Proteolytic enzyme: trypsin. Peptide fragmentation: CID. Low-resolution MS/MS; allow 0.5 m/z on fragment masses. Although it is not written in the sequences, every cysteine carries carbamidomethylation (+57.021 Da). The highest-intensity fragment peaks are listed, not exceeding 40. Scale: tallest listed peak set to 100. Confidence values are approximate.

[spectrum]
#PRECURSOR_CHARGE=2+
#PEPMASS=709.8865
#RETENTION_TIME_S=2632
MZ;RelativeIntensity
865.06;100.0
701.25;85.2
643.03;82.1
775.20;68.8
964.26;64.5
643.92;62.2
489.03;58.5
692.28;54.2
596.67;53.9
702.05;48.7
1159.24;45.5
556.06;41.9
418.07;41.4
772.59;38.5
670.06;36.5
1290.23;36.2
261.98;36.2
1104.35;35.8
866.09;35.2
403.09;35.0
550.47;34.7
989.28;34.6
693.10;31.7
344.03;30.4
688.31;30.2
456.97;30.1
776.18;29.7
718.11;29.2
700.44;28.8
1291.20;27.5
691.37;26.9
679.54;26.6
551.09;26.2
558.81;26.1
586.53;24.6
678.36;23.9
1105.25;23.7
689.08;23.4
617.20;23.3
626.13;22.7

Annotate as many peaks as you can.
775.20 y8, 1290.23 y12, 1104.35 y11, 403.09 y4, 989.28 y10, 688.31 y7, 776.18 y8 13C, 700.44 precursor-18^2+, 1291.20 y12 13C, 1105.25 y11 13C, 626.13 b5-18

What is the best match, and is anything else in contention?
  KWDTISTAIANAK, 0.99

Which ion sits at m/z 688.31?
What appears at m/z 688.31 is y7, namely the last 7 residues (TAIANAK), charge 1+.

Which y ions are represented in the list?
y4, y7, y8, y10, y11 and y12.

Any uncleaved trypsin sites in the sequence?
1, C-terminal to K1.